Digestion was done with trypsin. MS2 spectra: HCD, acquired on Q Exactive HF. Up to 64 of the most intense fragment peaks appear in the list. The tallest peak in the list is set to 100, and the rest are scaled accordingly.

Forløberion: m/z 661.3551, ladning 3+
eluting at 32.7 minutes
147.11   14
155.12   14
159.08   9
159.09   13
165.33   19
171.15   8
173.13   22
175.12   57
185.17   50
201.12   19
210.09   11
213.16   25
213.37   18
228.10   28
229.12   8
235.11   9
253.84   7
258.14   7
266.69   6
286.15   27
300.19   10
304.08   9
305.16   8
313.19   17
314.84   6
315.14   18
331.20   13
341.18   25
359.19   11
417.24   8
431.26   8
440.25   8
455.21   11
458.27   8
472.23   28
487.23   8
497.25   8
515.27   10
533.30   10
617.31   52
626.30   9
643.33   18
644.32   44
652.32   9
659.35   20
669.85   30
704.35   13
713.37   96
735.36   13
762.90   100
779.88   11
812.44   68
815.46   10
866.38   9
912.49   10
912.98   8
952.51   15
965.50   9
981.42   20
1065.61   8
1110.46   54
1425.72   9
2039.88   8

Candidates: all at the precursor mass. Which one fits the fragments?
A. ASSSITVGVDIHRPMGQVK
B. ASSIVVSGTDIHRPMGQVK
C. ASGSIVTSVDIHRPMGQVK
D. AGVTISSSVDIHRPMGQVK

Answer: B

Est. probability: 99%
Peak annotations:
* 762.90 = y(14)^2+
* 713.37 = y(13)^2+
* 812.44 = y(15)^2+
* 185.17 = internal IV-28
* 669.85 = y(12)^2+
* 228.10 = b(3)-18
* 213.16 = internal IV
* 341.18 = b(4)-18
* 173.13 = internal SI-28
* 659.35 = y(6)
* 201.12 = internal SI
* 952.51 = y(8)
* 147.11 = y(1)
* 331.20 = a(4)
* 704.35 = y(13)-18^2+
* 359.19 = b(4)
* 815.46 = y(7)
* 912.49 = y(17)^2+
* 300.19 = internal SIV
* 533.30 = y(9)^2+
* 159.08 = b(2)
* 1425.72 = y(13)
* 440.25 = b(5)-18
* 229.12 = internal DI
* 1065.61 = y(9)
* 458.27 = b(5)
* 431.26 = y(4)